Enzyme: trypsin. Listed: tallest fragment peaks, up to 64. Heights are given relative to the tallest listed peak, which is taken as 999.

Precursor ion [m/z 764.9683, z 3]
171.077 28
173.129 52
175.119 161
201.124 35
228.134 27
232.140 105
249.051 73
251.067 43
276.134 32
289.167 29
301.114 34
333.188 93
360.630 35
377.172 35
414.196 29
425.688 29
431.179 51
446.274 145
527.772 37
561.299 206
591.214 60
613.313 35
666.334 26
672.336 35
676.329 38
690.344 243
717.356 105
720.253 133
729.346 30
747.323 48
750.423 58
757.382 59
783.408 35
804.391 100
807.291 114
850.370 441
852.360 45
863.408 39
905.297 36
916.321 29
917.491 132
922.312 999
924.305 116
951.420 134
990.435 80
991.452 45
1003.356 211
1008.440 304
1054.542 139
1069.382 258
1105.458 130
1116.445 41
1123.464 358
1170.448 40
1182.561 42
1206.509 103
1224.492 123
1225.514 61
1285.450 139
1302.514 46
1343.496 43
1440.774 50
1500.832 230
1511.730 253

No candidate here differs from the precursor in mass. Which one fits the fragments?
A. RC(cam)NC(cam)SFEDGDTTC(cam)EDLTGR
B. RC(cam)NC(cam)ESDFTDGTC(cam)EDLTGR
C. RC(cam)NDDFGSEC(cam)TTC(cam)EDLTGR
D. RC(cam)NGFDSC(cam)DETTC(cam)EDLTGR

B
For the b and y ions, the match counts are 14 for A, 20 for B, 11 for C and 11 for D.

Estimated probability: 99%
Fragment annotation: 175.12 -> y1, 232.14 -> y2, 333.19 -> y3, 446.27 -> y4, 561.30 -> y5, 690.34 -> y6, 850.37 -> y7, 425.69 -> y7^2+, 951.42 -> y8, 1008.44 -> y9, 1123.46 -> y10, 431.18 -> b3, 591.21 -> b4, 720.25 -> b5, 360.63 -> b5^2+, 807.29 -> b6, 922.31 -> b7, 1069.38 -> b8, 1285.45 -> b10, 924.31 -> b15^2+, 672.34 -> y6-H2O, 990.44 -> y9-H2O, 1105.46 -> y10-H2O, 1206.51 -> y11-H2O, 905.30 -> b7-NH3